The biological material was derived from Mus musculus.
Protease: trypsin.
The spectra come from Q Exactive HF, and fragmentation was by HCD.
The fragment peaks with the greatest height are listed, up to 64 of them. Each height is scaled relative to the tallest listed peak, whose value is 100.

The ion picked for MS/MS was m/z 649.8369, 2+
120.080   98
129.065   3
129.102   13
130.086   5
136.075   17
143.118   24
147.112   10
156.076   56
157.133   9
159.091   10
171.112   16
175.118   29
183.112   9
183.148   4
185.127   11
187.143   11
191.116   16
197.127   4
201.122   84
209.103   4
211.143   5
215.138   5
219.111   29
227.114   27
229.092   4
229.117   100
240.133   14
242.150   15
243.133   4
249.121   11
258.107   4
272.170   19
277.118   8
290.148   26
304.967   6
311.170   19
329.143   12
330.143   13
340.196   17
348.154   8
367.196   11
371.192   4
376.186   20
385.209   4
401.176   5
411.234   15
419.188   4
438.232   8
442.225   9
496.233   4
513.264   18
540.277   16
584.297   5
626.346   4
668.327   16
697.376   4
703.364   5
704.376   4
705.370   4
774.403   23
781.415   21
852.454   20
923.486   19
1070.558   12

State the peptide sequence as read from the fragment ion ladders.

A neutral mass of 1297.659 Da follows from the precursor at m/z 649.8369 with charge 2+.

y-ion series, C-terminus onward, starting at 19.018 (water plus a proton):
y1 156.076: +137.058 = H
y2 227.114: +71.038 = A
y3 340.196: +113.082 = L/I
y4 411.234: +71.038 = A
y5 540.277: +129.043 = E
y6 668.327: +128.050 = Q
y7 781.415: +113.088 = L/I
y8 852.454: +71.039 = A
y9 923.486: +71.032 = A
y10 1070.558: +147.072 = F
Subtract the last y ion from the whole peptide (MH+): 228.11 = possibly D + L/I, or E + V, or M + P

b ions read from the N-terminal end; the starting point is a proton (1.007):
b2 229.117: +228.110 = possibly D + L/I, or E + V, or M + P
b3 376.186: +147.069 = F

Together the steps give [228.110 Da]FAALQEALAH, with each open stretch written as its mass. L is written for L/I.

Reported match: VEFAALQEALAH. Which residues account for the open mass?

The gap of 228.110 is VE, calculated 228.111.
The whole peptide comes to 1297.667 Da, against 1297.659 measured.

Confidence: very strong, 99%
Peak assignments: 120.080 is imm. F, 156.076 is y1, 157.133 is internal AL-CO, 185.127 is internal AL, 191.116 is internal FA-CO, 201.122 is a2, 209.103 is y2-H2O, 219.111 is internal FA, 227.114 is y2, 229.117 is b2, 242.150 is internal LQ, 249.121 is internal EF-CO, 258.107 is internal QE, 277.118 is internal EF, 290.148 is internal FAA, 329.143 is internal QEA, 330.143 is internal EFA-H2O, 340.196 is y3, 348.154 is internal EFA, 371.192 is internal LQE, 376.186 is b3, 385.209 is internal EALA, 411.234 is y4, 419.188 is internal EFAA, 442.225 is internal ALQE, 540.277 is y5, 668.327 is y6, 781.415 is y7, 852.454 is y8, 923.486 is y9, 1070.558 is y10